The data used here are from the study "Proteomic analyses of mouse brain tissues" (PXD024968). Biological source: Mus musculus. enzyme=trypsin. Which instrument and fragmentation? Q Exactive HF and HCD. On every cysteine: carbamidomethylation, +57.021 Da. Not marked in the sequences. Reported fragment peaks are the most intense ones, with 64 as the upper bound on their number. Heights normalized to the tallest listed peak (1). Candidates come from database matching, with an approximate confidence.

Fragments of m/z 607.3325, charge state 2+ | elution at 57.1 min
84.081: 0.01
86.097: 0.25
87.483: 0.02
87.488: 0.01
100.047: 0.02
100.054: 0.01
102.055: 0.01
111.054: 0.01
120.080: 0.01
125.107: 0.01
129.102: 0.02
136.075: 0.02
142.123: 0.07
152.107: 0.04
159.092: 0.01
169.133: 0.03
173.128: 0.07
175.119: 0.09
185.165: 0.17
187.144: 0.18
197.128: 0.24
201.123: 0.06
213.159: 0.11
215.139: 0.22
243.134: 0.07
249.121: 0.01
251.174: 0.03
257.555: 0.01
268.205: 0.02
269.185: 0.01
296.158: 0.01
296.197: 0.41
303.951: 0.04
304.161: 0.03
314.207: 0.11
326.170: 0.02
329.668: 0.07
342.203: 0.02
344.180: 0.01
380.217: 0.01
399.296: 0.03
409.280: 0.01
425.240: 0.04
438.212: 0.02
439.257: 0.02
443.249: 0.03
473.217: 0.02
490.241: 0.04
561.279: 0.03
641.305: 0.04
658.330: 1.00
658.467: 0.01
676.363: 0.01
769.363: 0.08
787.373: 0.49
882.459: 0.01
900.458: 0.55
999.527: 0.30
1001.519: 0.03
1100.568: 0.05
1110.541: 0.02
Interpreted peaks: 175.119: y1+ +R, 304.161: y2+ +E, 490.241: y3+ +W, 561.279: y4+ +A, 658.330: y5+ +P, 329.668: y5++, 787.373: y6+ +E, 900.458: y7+ +I, 999.527: y8+ +V, 1100.568: y9+ +T, 215.139: b2+ +LT, 314.207: b3+ +V, 473.217: y3-NH3+, 641.305: y5-NH3+, 769.363: y6-H2O+, 197.128: b2-H2O+, 296.197: b3-H2O+, 409.280: b4-H2O+, 187.144: a2+, 173.128: int(TV-CO), 185.165: int(VI-CO), 201.123: int(TV), 213.159: int(VI), 243.134: int(IE), 342.203: int(VIE), 439.257: int(VIEP), 443.249: int(TVIE), 86.097: immonium L/I, 102.055: immonium E, 159.092: immonium W
Best match: LTVIEPAWER
Conf.: 99%
Elemental formula: C56H88N14O16; Precursor error: +0.1 ppm; Intensity explained: 88%; Bond coverage: 9 of 9; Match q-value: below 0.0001; Source protein: Titin (Ttn, A2ASS6); Protein positions: 9628-9637; Measured neutral mass: 1212.650 Da